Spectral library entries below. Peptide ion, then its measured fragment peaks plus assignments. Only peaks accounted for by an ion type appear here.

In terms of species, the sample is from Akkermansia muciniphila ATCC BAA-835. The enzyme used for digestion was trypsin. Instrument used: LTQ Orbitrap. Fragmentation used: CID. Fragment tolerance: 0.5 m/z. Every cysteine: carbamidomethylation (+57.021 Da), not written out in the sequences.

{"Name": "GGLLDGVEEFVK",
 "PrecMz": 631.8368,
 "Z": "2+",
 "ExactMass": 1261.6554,
 "data": {"456.2": [37, "b5"], "495.1": [15, "b6-H2O"], "518.2": [66, "y9²⁺"], "522.2": [11, "y4"], "603.2": [76, "y11²⁺"], "612.3": [35, "b7"], "651.5": [14, "y5"], "741.3": [15, "b8"], "807.4": [69, "y7"], "922.3": [100, "y8"], "1017.4": [12, "b10"], "1035.6": [14, "y9"]}}
Confidence: 0.99

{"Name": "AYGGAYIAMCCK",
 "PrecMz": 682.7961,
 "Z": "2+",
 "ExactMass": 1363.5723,
 "data": {"467.2": [16, "y3"], "580.2": [18, "y4-H2O"], "598.1": [100, "y4"], "669.3": [52, "y5"], "673.8": [21, "parent-H2O²⁺"], "782.4": [40, "y6"], "880.5": [10, "b9-H2O"], "898.5": [32, "b9"], "945.2": [39, "y7"], "1016.6": [7, "y8"], "1130.2": [52, "y10"], "1131.1": [11, "y10 iso1"]}}
Confidence: 0.99

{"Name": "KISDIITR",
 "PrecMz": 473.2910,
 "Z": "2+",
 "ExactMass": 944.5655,
 "data": {"225.1": [3, "b2-NH3"], "242.2": [4, "b2"], "276.2": [4, "y2"], "427.1": [6, "b4-NH3"], "444.1": [12, "b4"], "464.3": [44, "parent-H2O²⁺"], "465.1": [78, "parent-NH3²⁺"], "502.2": [21, "y4"], "617.3": [7, "y5"], "618.5": [2, "y5 iso1"], "670.3": [4, "b6"], "686.3": [4, "y6-H2O"], "704.3": [100, "y6"], "705.4": [17, "y6 iso1"], "817.4": [68, "y7"], "818.5": [16, "y7 iso1"]}}
Confidence: 0.99

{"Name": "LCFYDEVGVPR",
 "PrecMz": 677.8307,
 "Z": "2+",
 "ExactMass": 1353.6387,
 "data": {"272.2": [45, "y2"], "273.9": [29, "b2"], "371.5": [13, "y3"], "428.3": [35, "y4"], "621.3": [100, "y10²⁺"], "668.9": [47, "parent-H2O²⁺"], "828.4": [26, "b6"], "927.5": [35, "b7"], "934.6": [29, "y8"], "1081.4": [93, "y9"], "1082.5": [28, "y9 iso1"]}}
Confidence: 0.99

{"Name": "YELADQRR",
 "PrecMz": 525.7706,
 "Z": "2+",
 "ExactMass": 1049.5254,
 "data": {"175.1": [19, "y1"], "265.2": [18, "a2"], "292.9": [48, "b2"], "379.9": [100, "y6²⁺"], "405.9": [17, "b3"], "441.3": [12, "y3-H2O"], "442.2": [12, "y3-NH3"], "443.3": [2, "y3-NH3 iso1"], "444.4": [9, "y7²⁺"], "459.4": [96, "y3"], "460.3": [7, "y3 iso1"], "477.0": [2, "b4"], "516.9": [26, "parent-H2O²⁺"], "517.5": [22, "parent-NH3²⁺"], "556.2": [4, "y4-H2O"], "557.2": [14, "y4-NH3"], "558.3": [2, "y4-NH3 iso1"], "574.3": [11, "y4"], "592.0": [34, "b5"], "593.1": [6, "b5 iso1"], "627.3": [4, "y5-H2O"], "645.3": [5, "y5"], "741.3": [34, "y6-NH3"], "742.3": [11, "y6-NH3 iso1"], "876.3": [17, "b7"], "877.4": [5, "b7 iso1"]}}
Confidence: 0.99